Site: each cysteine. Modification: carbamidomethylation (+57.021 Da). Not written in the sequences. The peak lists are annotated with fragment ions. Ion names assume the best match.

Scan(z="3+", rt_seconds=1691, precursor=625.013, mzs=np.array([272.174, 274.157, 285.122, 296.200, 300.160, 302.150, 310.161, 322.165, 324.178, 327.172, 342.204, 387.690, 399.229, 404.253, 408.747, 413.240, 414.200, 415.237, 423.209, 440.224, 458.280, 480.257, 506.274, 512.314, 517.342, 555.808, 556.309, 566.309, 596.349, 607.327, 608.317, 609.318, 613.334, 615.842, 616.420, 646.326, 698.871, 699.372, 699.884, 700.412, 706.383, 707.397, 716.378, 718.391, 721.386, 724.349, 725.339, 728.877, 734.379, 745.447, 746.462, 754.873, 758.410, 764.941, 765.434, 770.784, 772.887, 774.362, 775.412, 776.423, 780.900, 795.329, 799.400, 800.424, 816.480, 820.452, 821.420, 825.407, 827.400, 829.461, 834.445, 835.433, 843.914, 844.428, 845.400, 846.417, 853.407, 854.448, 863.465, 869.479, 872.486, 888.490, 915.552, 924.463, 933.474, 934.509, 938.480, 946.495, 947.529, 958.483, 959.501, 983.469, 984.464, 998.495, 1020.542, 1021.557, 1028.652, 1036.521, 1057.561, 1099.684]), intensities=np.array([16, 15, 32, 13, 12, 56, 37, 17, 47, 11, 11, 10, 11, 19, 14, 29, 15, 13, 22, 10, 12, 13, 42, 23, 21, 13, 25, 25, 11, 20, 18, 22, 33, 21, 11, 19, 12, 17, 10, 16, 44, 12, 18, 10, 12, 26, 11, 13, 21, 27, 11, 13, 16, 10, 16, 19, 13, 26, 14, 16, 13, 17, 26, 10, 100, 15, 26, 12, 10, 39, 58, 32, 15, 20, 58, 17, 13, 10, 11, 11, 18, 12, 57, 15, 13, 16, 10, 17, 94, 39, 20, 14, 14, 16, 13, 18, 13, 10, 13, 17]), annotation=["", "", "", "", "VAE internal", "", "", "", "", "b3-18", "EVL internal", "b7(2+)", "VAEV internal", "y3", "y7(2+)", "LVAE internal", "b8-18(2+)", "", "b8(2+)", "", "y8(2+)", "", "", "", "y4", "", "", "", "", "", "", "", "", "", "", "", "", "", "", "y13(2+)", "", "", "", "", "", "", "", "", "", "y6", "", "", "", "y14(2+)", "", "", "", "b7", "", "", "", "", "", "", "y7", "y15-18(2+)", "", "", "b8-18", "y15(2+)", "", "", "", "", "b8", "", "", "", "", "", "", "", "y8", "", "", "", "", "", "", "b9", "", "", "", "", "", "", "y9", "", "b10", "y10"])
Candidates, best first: {"SKEEATQALVAEVLKEK": 0.99}
Monoisotopic mass: 1872.0204 Da
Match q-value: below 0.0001
Source protein: Uncharacterized protein (BHS09_11690, A0A4Y6DDE8)
Measured neutral mass: 1872.017 Da
Order not fixed by the main ion series: S1-K2, A5-Q7, E12-V13, K15-K17

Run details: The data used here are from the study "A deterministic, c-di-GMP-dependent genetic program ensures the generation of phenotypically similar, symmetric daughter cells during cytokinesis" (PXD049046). The material is from Myxococcus xanthus. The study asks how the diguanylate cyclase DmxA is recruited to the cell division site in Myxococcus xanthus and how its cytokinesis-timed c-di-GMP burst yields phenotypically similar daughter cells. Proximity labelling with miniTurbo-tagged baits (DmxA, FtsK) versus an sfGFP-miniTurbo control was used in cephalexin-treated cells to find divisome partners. Sample conditions: material: cells; treatment: biotin 100 µM and cephalexin 35 µg/ml; time: 4 h; medium: 1% CTT liquid medium; extract: streptavidin enrichment of biotinylated proteins, on-bead tryptic digest. Enzyme used for proteolysis: trypsin. Precursors were fragmented using HCD; instrument: Orbitrap Exploris 480.